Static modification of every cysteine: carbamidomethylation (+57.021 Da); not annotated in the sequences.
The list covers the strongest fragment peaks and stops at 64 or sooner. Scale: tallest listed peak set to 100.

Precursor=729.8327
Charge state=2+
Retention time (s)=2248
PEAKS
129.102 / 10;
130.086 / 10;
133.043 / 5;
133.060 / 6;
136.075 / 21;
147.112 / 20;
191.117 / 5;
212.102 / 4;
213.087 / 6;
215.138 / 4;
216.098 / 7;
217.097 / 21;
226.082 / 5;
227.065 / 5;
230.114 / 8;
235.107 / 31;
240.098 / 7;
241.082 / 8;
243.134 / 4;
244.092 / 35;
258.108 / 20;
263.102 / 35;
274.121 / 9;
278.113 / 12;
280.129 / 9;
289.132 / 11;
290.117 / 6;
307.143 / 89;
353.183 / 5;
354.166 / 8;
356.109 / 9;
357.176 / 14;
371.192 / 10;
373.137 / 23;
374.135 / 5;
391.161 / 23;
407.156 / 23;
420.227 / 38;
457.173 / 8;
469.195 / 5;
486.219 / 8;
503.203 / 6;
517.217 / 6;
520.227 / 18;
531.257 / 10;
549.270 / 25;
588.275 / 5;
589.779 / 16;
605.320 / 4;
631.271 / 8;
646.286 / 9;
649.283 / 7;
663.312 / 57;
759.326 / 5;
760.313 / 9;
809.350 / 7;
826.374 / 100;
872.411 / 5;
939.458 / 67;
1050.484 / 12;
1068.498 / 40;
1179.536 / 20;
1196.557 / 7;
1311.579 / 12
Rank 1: FDQELYNELCK
Estimated confidence: 99%
Mods: only the fixed ones | Formula: C64H95N15O22S | Monoisotopic mass: 1457.6497 Da | Precursor error: +0.8 ppm | Intensity explained: 84% | Backbone bonds with an ion: 10 of 10 | From protein: 26S proteasome regulatory subunit RPN7 (RPN7, Q06103) | Residues: 94-104 | Organism: Saccharomyces cerevisiae | Order not fixed by the main ion series: none
Fragment assignments:
y1-18: 129.10
y1-17: 130.09
Imm-C(cam): 133.04
Imm-Y: 136.08
y1: 147.11
int. EL-28: 215.14
int. DQ-28: 216.10
int. QE-28: 230.11
a2: 235.11
int. QE-18: 240.10
int. EL: 243.13
int. DQ: 244.09
int. QE: 258.11
b2: 263.10
int. LC: 274.12
int. YN: 278.11
y2-18: 289.13
y2-17: 290.12
y2: 307.14
int. QEL-18: 353.18
int. NEL: 357.18
int. QEL: 371.19
int. DQE: 373.14
b3-17: 374.14
b3: 391.16
int. YNE: 407.16
y3: 420.23
int. DQEL: 486.22
y4-18: 531.26
y4: 549.27
y9-18(2+): 589.78
y5-17: 646.29
y5: 663.31
y6-17: 809.35
y6: 826.37
y7: 939.46
y8-18: 1050.48
y8: 1068.50
y9-17: 1179.54
y9: 1196.56
y10: 1311.58

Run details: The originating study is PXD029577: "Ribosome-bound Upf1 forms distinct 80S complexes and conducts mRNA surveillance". In terms of species, the sample is from Saccharomyces cerevisiae. Sample conditions: method: Orbitrap Fusion Lumos, C-terminal FLAG tag dataset. Protease used: trypsin.